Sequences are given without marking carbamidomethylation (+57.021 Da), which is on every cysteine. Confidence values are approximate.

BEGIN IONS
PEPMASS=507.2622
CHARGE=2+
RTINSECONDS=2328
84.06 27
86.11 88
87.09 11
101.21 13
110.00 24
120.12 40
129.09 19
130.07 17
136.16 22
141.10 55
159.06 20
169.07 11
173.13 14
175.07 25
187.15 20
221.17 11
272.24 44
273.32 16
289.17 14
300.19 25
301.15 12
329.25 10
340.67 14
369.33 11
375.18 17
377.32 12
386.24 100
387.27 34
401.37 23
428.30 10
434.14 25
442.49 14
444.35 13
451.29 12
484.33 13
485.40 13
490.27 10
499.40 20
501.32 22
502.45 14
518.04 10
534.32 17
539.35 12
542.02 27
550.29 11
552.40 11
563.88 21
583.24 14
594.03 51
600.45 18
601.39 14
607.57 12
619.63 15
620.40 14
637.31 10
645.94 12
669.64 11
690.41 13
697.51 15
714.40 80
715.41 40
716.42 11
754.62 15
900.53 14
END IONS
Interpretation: LWNVDPNR
P(correct): 99%
Mods: none
Chemical formula: C45H68N14O13
Error: +0.8 ppm
Explained intensity: 29%
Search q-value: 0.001
Protein: Apicomplexan specific, related protein (TGME49_223790, S8G5H2)
Location: 410-417
Ions assigned: 159.06 = imm. W | 175.07 = y1+ | 272.24 = a2+ | 289.17 = y2+ | 300.19 = b2+ | 386.24 = y3+ or a3+ | 501.32 = y4+ | 600.45 = y5+ | 714.40 = y6+ | 715.41 = y6+ iso1 | 900.53 = y7+

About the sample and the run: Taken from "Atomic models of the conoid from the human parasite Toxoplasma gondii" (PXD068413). Taxonomy: Toxoplasma gondii. Proteolysis: trypsin. Data acquired on Orbitrap Eclipse. Fragments were measured at unit resolution, so match them within 0.5 m/z.